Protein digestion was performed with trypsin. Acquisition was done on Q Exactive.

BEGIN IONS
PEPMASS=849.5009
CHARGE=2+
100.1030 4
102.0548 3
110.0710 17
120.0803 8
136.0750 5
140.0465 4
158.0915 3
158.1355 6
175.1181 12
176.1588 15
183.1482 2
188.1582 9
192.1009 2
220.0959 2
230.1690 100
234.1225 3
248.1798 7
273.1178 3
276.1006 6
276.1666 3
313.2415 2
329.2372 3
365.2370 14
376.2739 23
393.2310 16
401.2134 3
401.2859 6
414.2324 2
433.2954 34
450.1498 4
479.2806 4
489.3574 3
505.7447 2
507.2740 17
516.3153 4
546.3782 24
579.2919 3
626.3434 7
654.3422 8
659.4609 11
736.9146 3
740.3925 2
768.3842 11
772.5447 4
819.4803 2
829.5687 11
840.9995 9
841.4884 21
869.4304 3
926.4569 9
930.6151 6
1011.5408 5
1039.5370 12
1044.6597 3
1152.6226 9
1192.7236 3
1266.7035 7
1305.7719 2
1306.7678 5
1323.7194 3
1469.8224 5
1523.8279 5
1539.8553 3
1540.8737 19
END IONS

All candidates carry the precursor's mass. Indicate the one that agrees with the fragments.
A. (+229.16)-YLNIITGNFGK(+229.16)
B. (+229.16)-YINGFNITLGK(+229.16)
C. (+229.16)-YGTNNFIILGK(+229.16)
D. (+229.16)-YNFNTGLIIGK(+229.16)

Candidate D. For the b and y ions, the match counts are 4 for A, 6 for B, 10 for C and 17 for D.

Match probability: 99%
Identified fragments: 120.08 immonium F | 136.08 immonium Y | 230.17 cleaved tag | 273.12 int. NTG | 365.24 a1 | 376.27 y1 | 393.23 b1 | 433.30 y2 | 479.28 a2 | 507.27 b2 | 546.38 y3 | 626.34 a3 | 654.34 b3 | 659.46 y4 | 740.39 a4 | 768.38 b4 | 772.54 y5 | 829.57 y6 | 869.43 b5 | 926.46 b6 | 930.62 y7 | 1011.54 a7 | 1039.54 b7 | 1044.66 y8 | 1152.62 b8 | 1305.77 y10